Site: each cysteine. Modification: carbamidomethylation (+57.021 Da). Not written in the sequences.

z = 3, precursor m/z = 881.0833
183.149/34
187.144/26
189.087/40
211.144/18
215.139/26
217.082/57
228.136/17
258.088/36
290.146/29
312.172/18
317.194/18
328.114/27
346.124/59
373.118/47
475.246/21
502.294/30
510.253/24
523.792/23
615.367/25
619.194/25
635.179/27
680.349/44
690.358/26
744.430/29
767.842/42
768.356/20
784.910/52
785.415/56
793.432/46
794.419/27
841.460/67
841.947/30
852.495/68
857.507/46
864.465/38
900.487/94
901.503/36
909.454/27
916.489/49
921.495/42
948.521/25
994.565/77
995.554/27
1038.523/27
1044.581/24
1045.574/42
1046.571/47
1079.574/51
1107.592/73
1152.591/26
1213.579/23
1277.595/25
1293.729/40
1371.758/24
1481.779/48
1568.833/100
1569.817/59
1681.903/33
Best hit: AVICVHLAGWPCDM(+15.99)DPIMELAAR
Estimated probability: 75%
Other candidates: AVICVHLAGWPCDMDPIM(+15.99)ELAAR (prob. 10%)
Localization is not certain.
Source protein: Aminotransferase (DegT/DnrJ/EryC1/StrS-family) (Rmet_2724, Q1LJS9) | Protein positions: 126-148 | Taxon: Cupriavidus metallidurans
Identified fragments, taking the likeliest candidate: 317.194 [y3], 373.118 [internal PCD], 635.179 [internal PCDM(+15.99)D], 680.349 [b6], 690.358 [y6], 767.842 [y13++], 793.432 [b7], 864.465 [b8], 900.487 [y8], 921.495 [b9], 1079.574 [a10], 1107.592 [b10], 1213.579 [y11-CH4SO], 1277.595 [y11]
Probably co-isolated: TDEESGQTIISGMGELHLEILVDR (3+), giving 217.082 [b2], 290.146 [y2], 346.124 [b3], 502.294 [y4], 857.507 [y7], 994.565 [y8], 1481.779 [y13]

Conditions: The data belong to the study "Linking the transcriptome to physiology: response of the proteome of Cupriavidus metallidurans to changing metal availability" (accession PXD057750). The sample under study is from Cupriavidus metallidurans CH34. Sample conditions: medium: Tris-buffered mineral salt medium with sodium gluconate. Protein digestion was performed with trypsin. MS instrument: Orbitrap Exploris 480 | fragmentation: HCD.